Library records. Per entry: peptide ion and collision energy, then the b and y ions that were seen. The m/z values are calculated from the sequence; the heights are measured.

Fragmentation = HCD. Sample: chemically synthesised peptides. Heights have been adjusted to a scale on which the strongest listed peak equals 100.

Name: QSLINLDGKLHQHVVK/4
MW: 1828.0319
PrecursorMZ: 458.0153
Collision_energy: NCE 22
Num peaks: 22
147.113 12 y1
173.128 6 y3^2
216.098 6 b2
246.181 3 y2
329.182 3 b3
349.214 19 y9^3
387.556 9 y10^3
425.251 31 y11^3
430.759 6 y7^2
442.266 9 b4
463.265 100 y12^3
482.309 3 y4
500.960 56 y13^3
523.317 28 y9^2
538.654 16 y14^3
556.309 9 b5
561.649 3 b15^3
567.665 12 y15^3
580.830 75 y10^2
637.372 34 y11^2
694.394 34 y12^2
750.936 9 y13^2

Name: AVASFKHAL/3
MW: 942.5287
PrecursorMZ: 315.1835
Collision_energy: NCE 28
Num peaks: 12
132.102 34 y1
171.113 48 b2
203.139 25 y2
308.184 21 y5^2
340.198 100 y3
351.700 61 y6^2
387.219 46 y7^2
436.753 5 y8^2
468.293 43 y4
615.361 36 y5
702.393 51 y6
773.430 25 y7

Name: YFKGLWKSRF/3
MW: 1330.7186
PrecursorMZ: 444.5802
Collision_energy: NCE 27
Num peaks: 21
166.086 14 y1
269.161 3 y4^2
311.139 4 b2
322.187 1 y2
362.200 7 y5^2
398.213 2 b6^2
409.219 31 y3
418.742 1 y6^2
439.234 9 b3
447.253 21 y7^2
462.261 2 b7^2
496.255 3 b4
511.301 96 y8^2
537.314 28 y4
583.827 2 b9^2
584.835 100 y9^2
609.340 11 b5
723.394 13 y5
795.419 3 b6
836.478 3 y6
893.499 16 y7

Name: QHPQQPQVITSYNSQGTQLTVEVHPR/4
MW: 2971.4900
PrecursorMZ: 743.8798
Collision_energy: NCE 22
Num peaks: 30
272.172 3 y2
310.151 2 b5^2
409.231 3 y3
422.707 35 b7^2
472.241 73 b8^2
508.299 2 y4
528.783 29 b9^2
579.307 24 b10^2
605.971 3 y16^3
618.838 3 y11^2
619.295 19 b5
622.823 3 b11^2
637.342 3 y5
639.654 13 y17^3
677.348 21 y18^3
682.868 8 y12^2
716.347 3 b6
726.384 15 y13^2
783.405 29 y14^2
785.408 13 y21^3
837.458 3 y7
844.406 16 b7
864.937 39 y15^2
903.131 3 y24^3
908.453 48 y16^2
943.474 24 b8
958.977 100 y17^2
1015.519 50 y18^2
1056.558 8 b9
1065.053 16 y19^2

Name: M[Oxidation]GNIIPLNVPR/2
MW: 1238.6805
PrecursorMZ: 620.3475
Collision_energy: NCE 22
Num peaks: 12
205.064 8 b2
272.172 9 y2
319.107 10 b3
371.240 2 y3
432.191 31 b4
485.283 2 y4
545.275 39 b5
695.420 100 y6
808.504 26 y7
921.588 9 y8
968.523 4 b9
1035.631 2 y9

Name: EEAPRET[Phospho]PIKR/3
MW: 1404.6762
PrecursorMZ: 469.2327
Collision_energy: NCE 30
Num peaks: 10
175.119 44 y1
257.179 93 y4^2
259.092 27 b2
303.214 40 y2
416.298 34 y3
513.351 100 y4
538.784 93 y8^2
574.303 93 y9^2
638.824 17 y10^2
712.326 5 b6

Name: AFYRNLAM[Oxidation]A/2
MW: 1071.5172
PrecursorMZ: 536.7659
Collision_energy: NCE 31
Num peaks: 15
219.113 12 b2
237.090 52 y2
308.127 9 y3
383.206 16 b6^2
418.724 8 b7^2
421.212 2 y4
492.242 2 b8^2
538.277 8 b4
652.320 15 b5
691.356 8 y6
765.404 45 b6
836.441 100 b7
854.419 28 y7
983.477 4 b8
1001.487 1 y8

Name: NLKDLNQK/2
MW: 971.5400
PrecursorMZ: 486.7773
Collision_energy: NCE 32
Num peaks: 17
147.113 21 y1
228.134 21 b2
275.171 8 y2
349.695 3 b6^2
356.229 2 b3
373.214 32 y6^2
389.214 16 y3
413.725 1 b7^2
429.756 31 y7^2
471.256 17 b4
502.298 25 y4
584.340 10 b5
617.325 72 y5
698.383 8 b6
745.420 100 y6
826.442 3 b7
858.504 9 y7

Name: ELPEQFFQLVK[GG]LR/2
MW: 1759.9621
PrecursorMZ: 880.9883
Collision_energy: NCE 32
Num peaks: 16
175.119 18 y1
243.134 5 b2
288.203 17 y2
530.341 53 y3
629.409 36 y4
646.877 5 y9^2
742.493 38 y5
744.356 4 b6
759.925 76 y11^2
870.552 58 y6
1017.620 100 y7
1132.567 4 b9
1164.689 72 y8
1292.747 37 y9
1421.790 22 y10
1518.843 26 y11

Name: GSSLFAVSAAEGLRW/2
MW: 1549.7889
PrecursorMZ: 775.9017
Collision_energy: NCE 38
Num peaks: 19
145.061 9 b2
205.097 15 y1
232.093 19 b3
345.177 17 b4
361.198 25 y2
474.282 7 y3
492.245 5 b5
530.283 2 y10^2
531.304 60 y4
563.282 3 b6
660.346 15 y5
731.383 27 y6
802.421 44 y7
889.453 100 y8
891.457 8 b10
988.521 58 y9
1059.558 68 y10
1206.627 43 y11
1319.711 2 y12

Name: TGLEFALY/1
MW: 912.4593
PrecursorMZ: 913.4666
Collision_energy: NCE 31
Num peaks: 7
159.076 16 b2
272.160 78 b3
295.165 49 y2
401.203 100 b4
548.271 31 b5
619.309 76 b6
732.393 23 b7

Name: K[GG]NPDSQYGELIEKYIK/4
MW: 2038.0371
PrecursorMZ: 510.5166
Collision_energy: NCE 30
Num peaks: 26
147.113 29 y1
260.197 10 y2
285.138 9 b4^2
328.654 9 b5^2
357.188 42 b2
397.245 6 y6^2
419.236 5 y10^3
423.260 7 y3
453.787 17 y7^2
518.308 10 y8^2
546.819 82 y9^2
551.355 13 y4
561.626 32 y14^3
569.268 22 b4
628.350 100 y10^2
656.300 9 b5
680.398 36 y5
692.380 14 y11^2
735.896 30 y12^2
784.358 14 b6
793.482 31 y6
841.935 8 y14^2
906.566 20 y7
1035.609 3 y8
1092.630 12 y9
1255.693 6 y10

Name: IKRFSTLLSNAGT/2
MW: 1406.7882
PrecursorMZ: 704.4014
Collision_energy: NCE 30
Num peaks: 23
120.066 14 y1
177.087 8 y2
242.186 2 b2
248.124 7 y3
362.167 9 y4
398.287 8 b3
423.763 10 b7^2
449.199 9 y5
480.305 31 b8^2
523.821 19 b9^2
562.283 5 y6
580.843 65 b10^2
616.362 100 b11^2
632.388 6 b5
644.872 43 b12^2
647.859 4 y12^2
733.436 5 b6
846.520 37 b7
959.604 69 b8
1046.636 27 b9
1160.679 25 b10
1166.616 5 y11
1231.716 12 b11

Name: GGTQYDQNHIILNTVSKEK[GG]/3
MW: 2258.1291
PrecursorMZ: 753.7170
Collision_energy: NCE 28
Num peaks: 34
115.050 4 b2
216.098 21 b3
261.156 17 y1
344.156 8 b4
390.198 16 y2
460.246 3 y7^2
501.207 6 b9^2
507.220 10 b5
516.788 4 y8^2
518.293 21 y3
557.749 12 b10^2
605.325 100 y4
614.291 11 b11^2
622.247 3 b6
670.833 9 b12^2
704.394 58 y5
727.855 5 b13^2
755.423 10 y12^2
778.379 7 b14^2
805.441 50 y6
819.452 12 y13^2
876.966 52 y14^2
919.484 67 y7
958.497 98 y15^2
999.998 5 b18^2
1001.407 9 b9
1022.527 15 y16^2
1032.568 53 y8
1073.050 4 y17^2
1114.491 12 b10
1145.652 26 y9
1227.575 18 b11
1258.737 5 y10
1340.659 6 b12